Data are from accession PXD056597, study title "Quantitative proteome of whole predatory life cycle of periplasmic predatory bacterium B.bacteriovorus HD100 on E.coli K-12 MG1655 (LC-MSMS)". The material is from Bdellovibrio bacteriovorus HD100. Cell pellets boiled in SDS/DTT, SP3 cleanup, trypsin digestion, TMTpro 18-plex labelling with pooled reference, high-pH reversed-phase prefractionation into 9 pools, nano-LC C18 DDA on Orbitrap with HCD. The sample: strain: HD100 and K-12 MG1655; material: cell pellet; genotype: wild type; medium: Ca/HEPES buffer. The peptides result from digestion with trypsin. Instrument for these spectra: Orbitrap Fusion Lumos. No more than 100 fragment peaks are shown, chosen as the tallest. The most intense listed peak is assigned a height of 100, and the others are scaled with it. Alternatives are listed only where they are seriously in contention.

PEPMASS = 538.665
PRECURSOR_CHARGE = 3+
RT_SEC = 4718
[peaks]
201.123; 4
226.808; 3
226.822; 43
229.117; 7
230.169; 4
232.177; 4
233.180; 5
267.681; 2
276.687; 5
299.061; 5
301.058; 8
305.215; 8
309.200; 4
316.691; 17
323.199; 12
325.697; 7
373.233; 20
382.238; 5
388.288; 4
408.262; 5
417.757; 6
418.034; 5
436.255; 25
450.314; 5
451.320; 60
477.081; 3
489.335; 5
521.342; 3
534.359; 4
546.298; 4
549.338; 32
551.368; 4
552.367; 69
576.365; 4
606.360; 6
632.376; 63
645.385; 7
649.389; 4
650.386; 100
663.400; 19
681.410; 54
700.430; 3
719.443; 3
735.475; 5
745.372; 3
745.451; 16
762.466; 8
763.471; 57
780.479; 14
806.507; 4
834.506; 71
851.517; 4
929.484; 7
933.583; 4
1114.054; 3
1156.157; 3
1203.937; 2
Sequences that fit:
  (+304.21)-MLTLAVETK(+304.21) | 99%
Calculated mass: 1612.9719 Da
Backbone bonds with an ion: 8 of 8
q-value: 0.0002
Protein match: Predicted metal-dependent hydrolase (Bd3303, Q6MI67)
Protein positions: 191-199
Taxon: Bdellovibrio bacteriovorus
Residues whose order the peaks leave open: none
Fragment ions: 650.386 [b3], 834.506 [b5], 552.367 [y2], 632.376 [b3-H2O], 451.320 [y1], 763.471 [b4], 681.410 [y3], 549.338 [b2], 436.255 [b1], 663.400 [y3-H2O], 780.479 [y4], 762.466 [y4-H2O], 305.215 [cleaved tag], 229.117 [VE internal], 735.475 [a4], 408.262 [a1], 276.687 [y2^2], 201.123 [VE-CO internal], 806.507 [a5], 851.517 [y5], 534.359 [y2-H2O], 933.583 [b6], 521.342 [a2], 267.681 [y2-H2O^2]